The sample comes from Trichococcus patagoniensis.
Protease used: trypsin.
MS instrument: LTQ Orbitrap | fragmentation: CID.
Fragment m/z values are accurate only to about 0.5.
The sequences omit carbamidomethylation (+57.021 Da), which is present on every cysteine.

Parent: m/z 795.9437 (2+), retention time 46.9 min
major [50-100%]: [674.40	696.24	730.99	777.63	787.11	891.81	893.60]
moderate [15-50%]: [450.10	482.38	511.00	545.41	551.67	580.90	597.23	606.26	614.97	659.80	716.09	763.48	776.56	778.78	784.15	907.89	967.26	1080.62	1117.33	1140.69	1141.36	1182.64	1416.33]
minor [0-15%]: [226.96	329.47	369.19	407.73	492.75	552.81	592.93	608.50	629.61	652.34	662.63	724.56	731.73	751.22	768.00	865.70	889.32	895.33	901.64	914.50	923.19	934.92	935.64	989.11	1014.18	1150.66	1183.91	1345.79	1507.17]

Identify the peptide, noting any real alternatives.
AATPGLLTAVVFGM[Oxidation]AR
Estimated confidence: 99%

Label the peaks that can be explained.
- b3-NH3+, 226.96
- y4+, 450.10
- b6+, 511.00
- y5+, 597.23
- b7-H2O+, 606.26
- y13++, 674.40
- y6+, 696.24
- y15-H2O++, 751.22
- precursor-H2O++, 787.11
- b10+, 895.33
- y9+, 967.26
- y10+, 1080.62
- b12+, 1141.36
- b14+, 1345.79